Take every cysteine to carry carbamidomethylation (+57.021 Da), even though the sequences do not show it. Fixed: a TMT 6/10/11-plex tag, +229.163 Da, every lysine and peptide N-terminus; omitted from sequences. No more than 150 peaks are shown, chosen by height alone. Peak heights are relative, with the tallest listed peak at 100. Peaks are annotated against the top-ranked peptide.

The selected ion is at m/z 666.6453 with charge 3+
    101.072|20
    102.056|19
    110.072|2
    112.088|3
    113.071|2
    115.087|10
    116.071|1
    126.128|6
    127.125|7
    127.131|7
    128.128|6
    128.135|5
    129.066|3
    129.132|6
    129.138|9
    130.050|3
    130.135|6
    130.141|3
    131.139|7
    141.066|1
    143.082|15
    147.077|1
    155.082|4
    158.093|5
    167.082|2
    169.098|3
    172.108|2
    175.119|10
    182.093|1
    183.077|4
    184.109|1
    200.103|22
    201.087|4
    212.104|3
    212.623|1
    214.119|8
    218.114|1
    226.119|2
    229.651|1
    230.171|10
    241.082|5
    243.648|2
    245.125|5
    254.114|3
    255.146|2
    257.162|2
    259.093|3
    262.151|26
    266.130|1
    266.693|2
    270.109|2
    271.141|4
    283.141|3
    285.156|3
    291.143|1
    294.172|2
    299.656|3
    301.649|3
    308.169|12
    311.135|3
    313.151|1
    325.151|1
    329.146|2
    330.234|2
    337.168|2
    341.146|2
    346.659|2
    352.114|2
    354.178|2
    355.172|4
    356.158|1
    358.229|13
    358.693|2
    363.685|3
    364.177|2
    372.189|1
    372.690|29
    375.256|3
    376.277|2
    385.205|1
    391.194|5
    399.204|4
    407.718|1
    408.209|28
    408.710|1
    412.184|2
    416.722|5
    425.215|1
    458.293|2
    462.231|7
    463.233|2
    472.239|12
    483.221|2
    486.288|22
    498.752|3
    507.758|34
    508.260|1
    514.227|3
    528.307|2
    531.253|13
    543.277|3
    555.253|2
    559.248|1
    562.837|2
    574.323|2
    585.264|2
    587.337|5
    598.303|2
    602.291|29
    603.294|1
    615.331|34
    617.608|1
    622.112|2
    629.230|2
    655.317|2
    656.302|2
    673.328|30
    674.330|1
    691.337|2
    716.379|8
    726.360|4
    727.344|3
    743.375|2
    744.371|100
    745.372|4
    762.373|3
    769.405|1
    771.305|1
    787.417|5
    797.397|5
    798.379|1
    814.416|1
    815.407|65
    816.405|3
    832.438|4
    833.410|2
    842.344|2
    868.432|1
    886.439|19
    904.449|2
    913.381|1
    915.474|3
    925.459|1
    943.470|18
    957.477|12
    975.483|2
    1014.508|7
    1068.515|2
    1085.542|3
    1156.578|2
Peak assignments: [(175.119, "y1"), (262.151, "y2"), (391.194, "y3"), (462.231, "y4"), (629.230, "y5"), (771.305, "y7"), (842.344, "y8"), (913.381, "y9"), (358.229, "b1"), (486.288, "b2"), (615.331, "b3"), (744.371, "b4"), (815.407, "b5"), (943.470, "b6"), (1014.508, "b7"), (1085.542, "b8"), (1156.578, "b9"), (158.093, "y1-NH3"), (245.125, "y2-NH3"), (531.253, "y5-H3PO4"), (266.130, "y5-H3PO4 2+"), (602.291, "y6-H3PO4"), (301.649, "y6-H3PO4 2+"), (673.328, "y7-H3PO4"), (337.168, "y7-H3PO4 2+"), (372.690, "y8-H3PO4 2+"), (408.209, "y9-H3PO4 2+"), (886.439, "y10-H3PO4"), (957.477, "y11-H3PO4"), (543.277, "y12-H3PO4 2+"), (598.303, "b3-NH3"), (726.360, "b4-H2O"), (727.344, "b4-NH3"), (797.397, "b5-H2O"), (798.379, "b5-NH3"), (925.459, "b6-H2O"), (1068.515, "b8-NH3"), (330.234, "a1"), (458.293, "a2"), (587.337, "a3"), (716.379, "a4"), (787.417, "a5"), (915.474, "a6"), (115.087, "int(AA-CO)"), (143.082, "int(AA)"), (172.108, "int(AQ-CO)"), (183.077, "int(EA-H2O)"), (200.103, "int(AQ)"), (201.087, "int(EA)"), (214.119, "int(AAA)"), (241.082, "int(EE-H2O)"), (259.093, "int(EE)"), (271.141, "int(AQA)"), (285.156, "int(AAAA)"), (311.135, "int(EAQ-H2O)"), (329.146, "int(EAQ)"), (101.072, "imm. Q"), (102.056, "imm. E"), (112.088, "imm. R-NH3"), (230.171, "whole tag"), (126.128, "reporter ion"), (127.125, "reporter ion"), (127.131, "reporter ion"), (128.128, "reporter ion"), (128.135, "reporter ion"), (129.132, "reporter ion"), (129.138, "reporter ion"), (130.135, "reporter ion"), (130.141, "reporter ion"), (131.139, "reporter ion"), (408.710, "y9-H3PO4 2+ isotope"), (463.233, "y4 isotope"), (603.294, "y6-H3PO4 isotope"), (674.330, "y7-H3PO4 isotope"), (745.372, "b4 isotope"), (816.405, "b5 isotope")]
Top candidate: QQEEAQAAAAAAS[Phospho]AESR, 99%
Elemental formula: C74[13C]4H130N24[15N]O34P; Calculated mass: 1996.9054 Da; Mass error: +4.3 ppm; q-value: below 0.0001; Taxon: Mus musculus

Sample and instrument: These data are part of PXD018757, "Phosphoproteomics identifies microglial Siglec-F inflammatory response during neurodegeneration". Material from Mus musculus was analysed. Sample conditions: method: TMT labelled, phosphopeptide enrichment, LC-MS/MS. The proteins underwent trypsin digestion. Fragmentation by HCD.